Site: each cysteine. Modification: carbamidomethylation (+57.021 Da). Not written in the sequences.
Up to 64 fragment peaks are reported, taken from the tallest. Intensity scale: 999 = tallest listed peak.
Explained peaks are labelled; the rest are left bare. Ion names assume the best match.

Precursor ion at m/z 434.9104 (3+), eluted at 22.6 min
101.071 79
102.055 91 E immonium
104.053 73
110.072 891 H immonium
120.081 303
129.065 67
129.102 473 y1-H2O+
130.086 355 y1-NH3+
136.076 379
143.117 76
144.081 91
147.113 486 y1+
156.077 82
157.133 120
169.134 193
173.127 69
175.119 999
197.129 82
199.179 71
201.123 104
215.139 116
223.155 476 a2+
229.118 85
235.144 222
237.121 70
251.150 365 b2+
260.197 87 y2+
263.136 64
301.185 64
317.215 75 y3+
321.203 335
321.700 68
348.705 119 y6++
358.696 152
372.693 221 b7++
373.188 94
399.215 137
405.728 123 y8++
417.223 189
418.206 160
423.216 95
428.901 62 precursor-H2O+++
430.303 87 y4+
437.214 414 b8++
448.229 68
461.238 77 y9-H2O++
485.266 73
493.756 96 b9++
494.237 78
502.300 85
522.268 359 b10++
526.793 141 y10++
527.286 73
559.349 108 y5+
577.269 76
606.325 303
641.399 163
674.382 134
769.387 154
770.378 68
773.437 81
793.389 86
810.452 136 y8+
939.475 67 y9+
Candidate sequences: {"HILEGGHELGIK": "99%"}
Theoretical neutral mass: 1301.7092 Da; Precursor error: +0.1 ppm; Backbone bonds with an ion: 9 of 11; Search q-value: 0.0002; Protein match: Glucose-methanol-choline oxidoreductase N-terminal domain-containing protein (PSYICH_LOCUS8790, A0A9P0GFY0); Protein positions: 219-230; Taxon: Psylliodes chrysocephalus; Observed mass: 1301.709 Da; Residues whose order the peaks leave open: H1-I2

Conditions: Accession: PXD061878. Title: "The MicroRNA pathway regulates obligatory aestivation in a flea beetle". The sample originates from Psylliodes chrysocephalus. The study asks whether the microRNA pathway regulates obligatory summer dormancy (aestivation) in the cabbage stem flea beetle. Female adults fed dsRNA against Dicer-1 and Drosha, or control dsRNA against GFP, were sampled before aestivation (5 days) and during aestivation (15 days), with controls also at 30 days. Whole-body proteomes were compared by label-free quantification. The sample: material: whole body, adult females (pool of 4). Digestion enzyme: trypsin. The instrument was Q Exactive, and the fragmentation method was HCD.